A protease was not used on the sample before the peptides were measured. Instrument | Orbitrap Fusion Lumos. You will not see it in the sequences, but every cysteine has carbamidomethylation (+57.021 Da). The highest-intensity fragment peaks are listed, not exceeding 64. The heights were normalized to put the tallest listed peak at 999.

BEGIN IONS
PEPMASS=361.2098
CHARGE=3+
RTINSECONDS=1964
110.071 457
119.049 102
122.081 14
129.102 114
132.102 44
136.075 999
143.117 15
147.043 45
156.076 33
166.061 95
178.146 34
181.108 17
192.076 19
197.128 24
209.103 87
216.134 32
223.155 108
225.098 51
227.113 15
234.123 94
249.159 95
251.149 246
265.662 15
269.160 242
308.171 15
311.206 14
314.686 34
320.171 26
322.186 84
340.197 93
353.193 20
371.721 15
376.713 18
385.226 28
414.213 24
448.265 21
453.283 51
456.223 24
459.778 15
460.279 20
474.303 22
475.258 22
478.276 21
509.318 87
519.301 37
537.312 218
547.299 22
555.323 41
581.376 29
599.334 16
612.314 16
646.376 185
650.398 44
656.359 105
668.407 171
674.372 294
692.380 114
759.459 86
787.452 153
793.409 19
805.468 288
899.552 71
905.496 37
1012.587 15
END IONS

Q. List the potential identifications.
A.
1) YLHSKLAHI (prob. 0.99)

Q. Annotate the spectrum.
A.
136.075 Y immonium
110.071 H immonium
805.468 y7
251.149 y2-H2O
269.160 y2
668.407 y6
787.452 y7-H2O
249.159 a2
340.197 y3
209.103 int AH
322.186 y3-H2O
453.283 y4
225.098 int HS
650.398 y6-H2O
132.102 y1
216.134 int SK
581.376 y5
414.213 b3
353.193 int HSK
181.108 int AH-CO
612.314 b5-NH3
459.778 y8²⁺

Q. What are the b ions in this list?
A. b3.